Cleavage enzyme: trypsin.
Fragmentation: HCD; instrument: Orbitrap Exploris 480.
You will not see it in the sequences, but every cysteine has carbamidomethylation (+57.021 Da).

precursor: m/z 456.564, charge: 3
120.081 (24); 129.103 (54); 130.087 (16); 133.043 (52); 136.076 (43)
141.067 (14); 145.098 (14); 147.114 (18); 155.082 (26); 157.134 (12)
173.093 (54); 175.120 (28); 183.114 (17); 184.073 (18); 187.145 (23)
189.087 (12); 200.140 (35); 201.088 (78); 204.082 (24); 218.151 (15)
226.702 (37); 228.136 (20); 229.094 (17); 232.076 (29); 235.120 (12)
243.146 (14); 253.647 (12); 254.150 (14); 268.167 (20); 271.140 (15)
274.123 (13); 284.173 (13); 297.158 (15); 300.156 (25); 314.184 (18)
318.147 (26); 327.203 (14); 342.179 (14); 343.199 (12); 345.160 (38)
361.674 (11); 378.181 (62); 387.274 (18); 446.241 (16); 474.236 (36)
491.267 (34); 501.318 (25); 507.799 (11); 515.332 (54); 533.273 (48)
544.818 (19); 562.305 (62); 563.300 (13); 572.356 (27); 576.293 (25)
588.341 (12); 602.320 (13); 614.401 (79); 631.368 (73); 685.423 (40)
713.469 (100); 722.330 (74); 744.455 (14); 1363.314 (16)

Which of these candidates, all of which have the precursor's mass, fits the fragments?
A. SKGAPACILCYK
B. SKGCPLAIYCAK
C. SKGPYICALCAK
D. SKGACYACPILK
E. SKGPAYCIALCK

The answer is C. The b and y ions that match come to 1 for A, 3 for B, 8 for C, 2 for D and 2 for E.

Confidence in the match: secure, 99%
What each peak is:
* 722.330 = y(6)
* 378.181 = y(3)
* 562.305 = y(5)
* 129.103 = y(1)-H2O
* 133.043 = imm(C(cam))
* 533.273 = b(5)
* 136.076 = imm(Y)
* 345.160 = internal ICA
* 474.236 = y(4)-NH3
* 200.140 = y(2)-H2O
* 491.267 = y(4)
* 318.147 = internal GPY
* 147.114 = y(1)
* 130.087 = y(1)-NH3
* 446.241 = internal KGPY
* 218.151 = y(2)
* 361.674 = y(6)++